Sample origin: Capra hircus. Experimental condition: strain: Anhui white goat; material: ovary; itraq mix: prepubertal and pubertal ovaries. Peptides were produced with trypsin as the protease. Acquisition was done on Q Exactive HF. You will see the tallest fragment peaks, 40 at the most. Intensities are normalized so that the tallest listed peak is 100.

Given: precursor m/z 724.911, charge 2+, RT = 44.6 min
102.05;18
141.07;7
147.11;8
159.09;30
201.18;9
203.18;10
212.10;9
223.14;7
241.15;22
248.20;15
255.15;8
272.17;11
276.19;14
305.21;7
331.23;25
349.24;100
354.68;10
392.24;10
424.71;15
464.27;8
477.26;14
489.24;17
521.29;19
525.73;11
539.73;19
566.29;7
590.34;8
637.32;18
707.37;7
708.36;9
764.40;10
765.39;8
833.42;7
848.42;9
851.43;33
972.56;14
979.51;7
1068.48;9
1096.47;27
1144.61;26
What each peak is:
y2: 272.17
y8: 972.56
b2: 477.26
b3: 590.34
b6: 979.51
y2-NH3: 255.15
intact tag: 305.21
Top candidate: (+304.21)-GDIFNQVVPR (90%)
Elemental formula: C58[13C]7H105N18[15N]O18
Share of listed intensity explained: 11%
Bonds covered: 4 of 9
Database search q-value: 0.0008
Neutral mass: 1447.807 Da
Residues the ladder does not order: G1-D2, F4-Q6, P9-R10